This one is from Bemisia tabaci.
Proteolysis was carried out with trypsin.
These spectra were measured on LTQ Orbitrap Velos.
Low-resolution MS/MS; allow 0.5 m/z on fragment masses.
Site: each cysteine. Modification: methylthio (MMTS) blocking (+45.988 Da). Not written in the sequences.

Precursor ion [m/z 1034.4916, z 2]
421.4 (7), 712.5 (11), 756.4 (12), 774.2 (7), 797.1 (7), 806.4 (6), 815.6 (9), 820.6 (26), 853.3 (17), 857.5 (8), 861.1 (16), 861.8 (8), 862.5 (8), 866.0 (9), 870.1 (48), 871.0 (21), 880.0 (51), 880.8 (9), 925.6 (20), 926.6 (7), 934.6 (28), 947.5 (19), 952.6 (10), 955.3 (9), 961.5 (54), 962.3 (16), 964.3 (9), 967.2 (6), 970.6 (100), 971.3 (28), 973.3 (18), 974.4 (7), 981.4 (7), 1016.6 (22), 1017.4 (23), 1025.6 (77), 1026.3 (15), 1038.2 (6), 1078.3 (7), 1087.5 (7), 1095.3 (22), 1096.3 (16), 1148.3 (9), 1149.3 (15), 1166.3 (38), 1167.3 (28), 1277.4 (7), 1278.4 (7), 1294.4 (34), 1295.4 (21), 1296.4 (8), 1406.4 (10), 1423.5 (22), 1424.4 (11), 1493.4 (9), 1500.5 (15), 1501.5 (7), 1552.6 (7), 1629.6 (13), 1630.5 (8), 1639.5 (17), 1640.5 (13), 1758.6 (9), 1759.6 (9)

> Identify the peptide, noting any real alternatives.
SLEVSEEKANQREEEYK
Certainty: confident, 99%

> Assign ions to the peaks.
y6: 853.3
y7: 981.4
y8: 1095.3
y9: 1166.3
y10: 1294.4
y11: 1423.5
y11^2: 712.5
y12: 1552.6
y13: 1639.5
y14^2: 870.1
y15^2: 934.6
b7: 774.2
b9: 973.3
b10: 1087.5
b13: 1500.5
b14: 1629.6
b15: 1758.6
b15^2: 880.0
b16^2: 961.5
y7-17: 964.3
y8-17: 1078.3
y9-18: 1148.3
y9-17: 1149.3
y10-17: 1277.4
b9-18: 955.3
precursor-18^2: 1025.6
precursor-17^2: 1026.3
b9 13C: 974.4
y8 13C: 1096.3
y9 13C: 1167.3
y10 13C: 1295.4
y11 13C: 1424.4
b13 13C: 1501.5
b14 13C: 1630.5
y13 13C: 1640.5
b15 13C: 1759.6

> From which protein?
Tropomyosin-2 isoform X32 (A0A7S5HG24), residues 206 to 222 (other genes whose proteins hold it: 1).

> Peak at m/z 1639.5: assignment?
The ion observed at m/z 1639.5 is y13. It represents the last 13 residues (SEEKANQREEEYK), charge 1+.

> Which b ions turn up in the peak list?
b7, b9, b10, b13, b14, b15 and b16.